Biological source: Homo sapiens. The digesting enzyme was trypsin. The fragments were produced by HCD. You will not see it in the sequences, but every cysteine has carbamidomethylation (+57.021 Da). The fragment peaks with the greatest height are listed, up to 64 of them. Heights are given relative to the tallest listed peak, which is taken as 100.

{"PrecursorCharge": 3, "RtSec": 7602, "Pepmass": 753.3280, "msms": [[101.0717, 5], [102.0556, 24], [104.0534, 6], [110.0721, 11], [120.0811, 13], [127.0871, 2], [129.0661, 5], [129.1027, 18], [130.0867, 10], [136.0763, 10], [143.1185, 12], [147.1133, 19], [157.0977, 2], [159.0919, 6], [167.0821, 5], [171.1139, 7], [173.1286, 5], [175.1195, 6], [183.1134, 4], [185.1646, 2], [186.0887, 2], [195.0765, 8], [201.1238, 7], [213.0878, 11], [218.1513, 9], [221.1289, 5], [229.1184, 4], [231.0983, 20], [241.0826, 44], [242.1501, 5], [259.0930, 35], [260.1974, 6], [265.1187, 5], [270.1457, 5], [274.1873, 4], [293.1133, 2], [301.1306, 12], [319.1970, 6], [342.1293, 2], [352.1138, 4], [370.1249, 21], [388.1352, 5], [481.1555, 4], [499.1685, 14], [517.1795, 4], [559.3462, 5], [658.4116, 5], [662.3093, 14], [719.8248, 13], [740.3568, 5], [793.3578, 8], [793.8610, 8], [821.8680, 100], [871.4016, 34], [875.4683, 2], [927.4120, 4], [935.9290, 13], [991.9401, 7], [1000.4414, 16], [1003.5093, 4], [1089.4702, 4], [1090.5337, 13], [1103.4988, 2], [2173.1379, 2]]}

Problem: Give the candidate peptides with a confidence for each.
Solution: {"EEEEVGFDWSDRNTNMTAK": "99%"}

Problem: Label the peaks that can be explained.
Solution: 102.06 (a1), 104.05 (imm M), 120.08 (imm F), 129.10 (y1-H2O), 130.09 (y1-NH3), 147.11 (y1), 157.10 (internal VG), 159.09 (imm W), 201.12 (y2-NH3), 218.15 (y2), 229.12 (internal EV), 231.10 (a2), 241.08 (b2-H2O), 259.09 (b2), 319.20 (y3), 370.12 (b3-H2O), 388.14 (b3), 499.17 (b4-H2O), 517.18 (b4), 662.31 (y11^2), 719.82 (y12^2), 793.36 (y13^2), 793.86 (y13^2 isotope), 821.87 (y14^2), 871.40 (y15^2), 927.41 (y16-NH3^2), 935.93 (y16^2), 991.94 (y17-NH3^2), 1000.44 (y17^2)

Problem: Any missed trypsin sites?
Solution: The peptide has 1, after R12.

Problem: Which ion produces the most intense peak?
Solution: The peak at m/z 821.8680 is assigned to y14^2, which represents the last 14 residues (GFDWSDRNTNMTAK), charge 2+.